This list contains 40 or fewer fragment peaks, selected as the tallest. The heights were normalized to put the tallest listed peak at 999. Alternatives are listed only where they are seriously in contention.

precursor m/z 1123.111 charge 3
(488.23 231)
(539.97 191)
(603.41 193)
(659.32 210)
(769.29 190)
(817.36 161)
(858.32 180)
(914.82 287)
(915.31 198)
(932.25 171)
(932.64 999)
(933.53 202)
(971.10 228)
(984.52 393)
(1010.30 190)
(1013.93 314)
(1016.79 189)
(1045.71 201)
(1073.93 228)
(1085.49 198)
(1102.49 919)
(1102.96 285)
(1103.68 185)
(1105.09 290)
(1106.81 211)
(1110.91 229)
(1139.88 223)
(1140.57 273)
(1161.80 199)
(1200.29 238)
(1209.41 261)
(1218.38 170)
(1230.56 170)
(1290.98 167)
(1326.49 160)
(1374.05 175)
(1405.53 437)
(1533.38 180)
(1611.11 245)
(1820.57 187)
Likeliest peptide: GGGGGGSGAGGDAGSEGDDDGDDDDSQGLDTLDDLIK (0.90)
Modified residues: none
Elemental formula: C129H199N39O67
Theoretical neutral mass: 3366.3363 Da
Explained intensity: 60%
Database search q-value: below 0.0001
Protein match: Uncharacterized protein (AB1Y20_015842, A0AB34K242)
Location: 276-312
Peak annotations:
(488.23 231) = y4
(539.97 191) = ?
(603.41 193) = y5
(659.32 210) = y12++
(769.29 190) = b12-H2O
(817.36 161) = y7
(858.32 180) = b13
(914.82 287) = ?
(915.31 198) = b14
(932.25 171) = ?
(932.64 999) = y8
(933.53 202) = y8 13C
(971.10 228) = ?
(984.52 393) = b15-H2O
(1010.30 190) = ?
(1013.93 314) = ?
(1016.79 189) = ?
(1045.71 201) = y9
(1073.93 228) = ?
(1085.49 198) = ?
(1102.49 919) = y10
(1102.96 285) = ?
(1103.68 185) = ?
(1105.09 290) = ?
(1106.81 211) = ?
(1110.91 229) = ?
(1139.88 223) = ?
(1140.57 273) = ?
(1161.80 199) = b28++
(1200.29 238) = ?
(1209.41 261) = b29-H2O++
(1218.38 170) = b29++ or y23-H2O++
(1230.56 170) = y11
(1290.98 167) = y25++
(1326.49 160) = b31++
(1374.05 175) = b32-H2O++
(1405.53 437) = y28++
(1533.38 180) = ?
(1611.11 245) = b36++
(1820.57 187) = b23

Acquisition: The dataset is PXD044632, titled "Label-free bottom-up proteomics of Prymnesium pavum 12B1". Organism: Prymnesium parvum. Recorded for this sample: strain: 12B1; material: lyophilized cell pellet; extract: tryptic peptides (urea/SDS lysate). The enzyme used for digestion was trypsin. Instrument = Orbitrap Fusion; fragmentation = CID. MS2 resolution: low (0.5 m/z tolerance).